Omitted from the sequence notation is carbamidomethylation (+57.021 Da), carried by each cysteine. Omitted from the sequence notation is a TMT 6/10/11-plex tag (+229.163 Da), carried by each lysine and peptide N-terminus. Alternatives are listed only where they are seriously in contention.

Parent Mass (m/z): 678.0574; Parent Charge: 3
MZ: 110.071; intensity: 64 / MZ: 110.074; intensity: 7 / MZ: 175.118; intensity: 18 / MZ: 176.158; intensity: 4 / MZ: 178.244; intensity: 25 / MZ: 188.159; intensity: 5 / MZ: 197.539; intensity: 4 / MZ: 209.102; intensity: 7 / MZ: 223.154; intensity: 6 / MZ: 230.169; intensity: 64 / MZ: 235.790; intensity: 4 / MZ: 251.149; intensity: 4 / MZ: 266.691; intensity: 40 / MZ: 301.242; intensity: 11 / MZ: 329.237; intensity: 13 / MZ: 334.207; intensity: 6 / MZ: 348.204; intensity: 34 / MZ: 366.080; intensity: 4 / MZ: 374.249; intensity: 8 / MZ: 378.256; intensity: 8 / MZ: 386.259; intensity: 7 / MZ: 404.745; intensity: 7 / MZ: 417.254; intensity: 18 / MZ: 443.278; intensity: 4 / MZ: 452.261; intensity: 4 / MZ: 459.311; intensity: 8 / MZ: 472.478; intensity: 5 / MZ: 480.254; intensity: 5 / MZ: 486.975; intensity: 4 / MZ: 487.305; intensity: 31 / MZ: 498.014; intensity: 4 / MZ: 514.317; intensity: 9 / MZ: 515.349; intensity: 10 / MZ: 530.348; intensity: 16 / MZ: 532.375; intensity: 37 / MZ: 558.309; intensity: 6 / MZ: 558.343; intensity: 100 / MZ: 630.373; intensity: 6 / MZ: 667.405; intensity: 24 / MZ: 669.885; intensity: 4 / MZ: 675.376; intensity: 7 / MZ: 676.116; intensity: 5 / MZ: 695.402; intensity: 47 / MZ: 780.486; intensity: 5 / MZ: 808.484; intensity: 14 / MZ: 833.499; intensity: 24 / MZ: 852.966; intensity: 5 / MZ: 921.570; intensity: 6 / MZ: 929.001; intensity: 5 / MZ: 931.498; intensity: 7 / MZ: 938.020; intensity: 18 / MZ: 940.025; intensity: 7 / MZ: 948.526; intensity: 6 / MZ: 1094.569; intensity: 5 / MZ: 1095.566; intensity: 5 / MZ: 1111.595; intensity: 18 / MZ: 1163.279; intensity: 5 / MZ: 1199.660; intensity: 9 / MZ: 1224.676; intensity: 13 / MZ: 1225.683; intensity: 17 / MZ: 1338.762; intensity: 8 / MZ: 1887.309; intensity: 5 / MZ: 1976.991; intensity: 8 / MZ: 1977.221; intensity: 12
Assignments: 175.118: y1, 532.375: y2, 266.691: y2²⁺, 833.499: y5, 417.254: y5²⁺, 948.526: y6, 1111.595: y7, 1224.676: y8, 329.237: b1, 386.259: b2, 487.305: b3, 558.343: b4, 695.402: b5, 348.204: b5²⁺, 808.484: b6, 404.745: b6²⁺, 921.570: b7, 1199.660: b9, 515.349: y2-NH3, 630.373: y3-NH3, 931.498: y6-NH3, 1094.569: y7-NH3, 301.242: a1, 459.311: a3, 530.348: a4, 667.405: a5, 780.486: a6, 209.102: int(AH), 223.154: int(HI-CO), 251.149: int(HI), 110.071: H immonium, 230.169: cleaved tag, 1095.566: y7-NH3 M+1, 1225.683: y8 M+1
ID: VGTAHIIYN(deam)SVDKR
Confidence: 0.99
Competing matches: none close
PTMs: deamidation on N9
Monoisotopic mass: 2031.1519 Da
Explained intensity: 77%
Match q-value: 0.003
Neutral mass: 2031.150 Da
Order not fixed by the main ion series: S10-D12

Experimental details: Experimental condition: organism: Mus musculus; material: cerebral cortex; time: adult; extract: N-glycopeptides (HILIC and multi-lectin enrichment, PNGase F deglycosylated); fraction: 11. Cleaved with trypsin. The instrument was Orbitrap Fusion Lumos, and the fragmentation method was HCD.